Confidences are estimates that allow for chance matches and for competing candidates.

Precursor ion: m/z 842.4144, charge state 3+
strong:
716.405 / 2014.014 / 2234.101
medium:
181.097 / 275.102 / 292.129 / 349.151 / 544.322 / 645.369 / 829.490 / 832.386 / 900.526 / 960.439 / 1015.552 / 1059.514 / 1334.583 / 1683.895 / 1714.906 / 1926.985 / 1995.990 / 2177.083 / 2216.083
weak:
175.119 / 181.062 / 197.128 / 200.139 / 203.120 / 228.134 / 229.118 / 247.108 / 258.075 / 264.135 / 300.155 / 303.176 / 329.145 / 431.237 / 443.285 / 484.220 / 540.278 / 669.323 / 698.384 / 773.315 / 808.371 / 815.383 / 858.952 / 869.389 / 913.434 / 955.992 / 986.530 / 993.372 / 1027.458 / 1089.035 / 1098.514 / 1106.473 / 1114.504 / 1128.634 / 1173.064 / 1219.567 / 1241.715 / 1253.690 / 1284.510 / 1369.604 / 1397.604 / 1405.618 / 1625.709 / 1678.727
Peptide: YQGYSPDSRDDLIDALATLQQR
Reliability: 0.99
Lower-ranked matches: none
PTMs: none
Precursor mass error: +0.8 ppm
Explained intensity: 76%
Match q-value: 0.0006
Protein match: Maestro heat-like repeat-containing protein family member 1 (NEMVEDRAFT_v1g89449, A7RPZ1)
Protein positions: 877-898
Protein's organism: Nematostella vectensis
Measured neutral mass: 2524.221 Da
What each peak is: {"y1": 175.119, "DL internal": 229.118, "a2": 264.135, "b2-NH3": 275.102, "b2": 292.129, "IDA internal": 300.155, "y2": 303.176, "b3": 349.151, "y3": 431.237, "y4": 544.322, "y5": 645.369, "y6": 716.405, "y7": 829.490, "y8": 900.526, "y9": 1015.552, "y19^2": 1089.035, "y10": 1128.634, "y21-NH3^2": 1173.064, "y11": 1241.715, "b11": 1284.510, "a12": 1369.604, "b12": 1397.604, "b14": 1625.709, "b15-H2O": 1678.727, "y15": 1714.906, "y17": 1926.985, "y18": 2014.014, "y19": 2177.083, "y20-H2O": 2216.083, "y20": 2234.101}

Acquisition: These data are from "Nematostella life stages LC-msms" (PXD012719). Source species: Nematostella vectensis. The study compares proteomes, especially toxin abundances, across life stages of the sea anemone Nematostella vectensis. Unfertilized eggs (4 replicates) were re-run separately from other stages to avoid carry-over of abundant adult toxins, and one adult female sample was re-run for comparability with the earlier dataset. Digestion was done with trypsin. MS instrument: Q Exactive. Processing: isotope clusters collapsed and converted to charge 1; other peaks left as measured.